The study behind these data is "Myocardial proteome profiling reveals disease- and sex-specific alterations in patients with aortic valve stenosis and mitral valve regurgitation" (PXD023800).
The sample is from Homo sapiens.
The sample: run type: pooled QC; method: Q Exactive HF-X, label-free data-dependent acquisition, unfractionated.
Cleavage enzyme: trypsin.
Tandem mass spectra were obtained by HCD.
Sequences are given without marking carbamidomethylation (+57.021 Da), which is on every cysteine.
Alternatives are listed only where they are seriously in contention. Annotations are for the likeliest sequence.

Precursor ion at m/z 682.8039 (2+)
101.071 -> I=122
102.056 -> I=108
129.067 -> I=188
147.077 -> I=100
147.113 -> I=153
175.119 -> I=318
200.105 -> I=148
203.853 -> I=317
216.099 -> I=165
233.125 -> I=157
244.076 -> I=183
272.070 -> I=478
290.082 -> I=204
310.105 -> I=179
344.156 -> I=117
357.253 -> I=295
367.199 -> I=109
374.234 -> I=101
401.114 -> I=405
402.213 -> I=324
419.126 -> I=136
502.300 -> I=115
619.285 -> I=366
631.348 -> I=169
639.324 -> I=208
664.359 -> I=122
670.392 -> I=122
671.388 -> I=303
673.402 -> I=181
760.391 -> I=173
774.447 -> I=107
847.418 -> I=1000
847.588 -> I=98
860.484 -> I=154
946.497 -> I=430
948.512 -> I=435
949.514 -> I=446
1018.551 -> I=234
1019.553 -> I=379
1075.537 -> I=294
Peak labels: 847.418 -> y8 | 272.070 -> b2-H2O | 946.497 -> y9 | 401.114 -> b3-H2O | 1075.537 -> y10 | 290.082 -> b2 | 760.391 -> y7 | 631.348 -> y6 | 147.113 -> y1 | 419.126 -> b3 | 101.071 -> imm. Q | 502.300 -> y5 | 102.056 -> a1 | 374.234 -> y3
Candidate sequences:
1) ECEVSEEGAQVK 99%
Precursor error: +0.5 ppm
Share of listed intensity explained: 40%
Bond coverage: 8 of 11
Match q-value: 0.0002
Protein's organism: Homo sapiens
Neutral mass: 1363.593 Da